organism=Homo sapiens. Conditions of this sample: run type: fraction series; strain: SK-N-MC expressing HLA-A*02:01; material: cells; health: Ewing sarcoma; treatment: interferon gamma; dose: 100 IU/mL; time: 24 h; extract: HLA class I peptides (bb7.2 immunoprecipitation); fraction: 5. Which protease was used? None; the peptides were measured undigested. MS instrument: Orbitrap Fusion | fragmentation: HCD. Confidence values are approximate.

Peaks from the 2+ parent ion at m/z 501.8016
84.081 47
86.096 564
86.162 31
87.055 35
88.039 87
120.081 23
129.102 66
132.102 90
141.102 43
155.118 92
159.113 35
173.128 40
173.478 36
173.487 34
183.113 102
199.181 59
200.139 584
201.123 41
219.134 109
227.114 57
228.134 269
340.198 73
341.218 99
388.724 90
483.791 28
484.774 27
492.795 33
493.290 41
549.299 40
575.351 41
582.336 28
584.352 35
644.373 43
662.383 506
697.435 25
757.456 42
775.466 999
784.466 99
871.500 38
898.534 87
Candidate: NLLSRLSSL
Match probability: 99%
Mods: none
Bond coverage: 7 of 8
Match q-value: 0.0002
From protein: RUN domain-containing protein 1 (RUNDC1, Q96C34)
Residues: 585-593
Protein's organism: Homo sapiens
Observed mass: 1001.589 Da
Explained peaks: imm(L/I) (86.096), a1 (87.055), y1 (132.102), a2 (200.139), y2-H2O (201.123), y2 (219.134), b2 (228.134), b3 (341.218), precursor-H2O++ (492.795), precursor-NH3++ (493.290), y5 (575.351), b5 (584.352), y6-H2O (644.373), y6 (662.383), b6 (697.435), y7-H2O (757.456), y7 (775.466), b7 (784.466), b8 (871.500)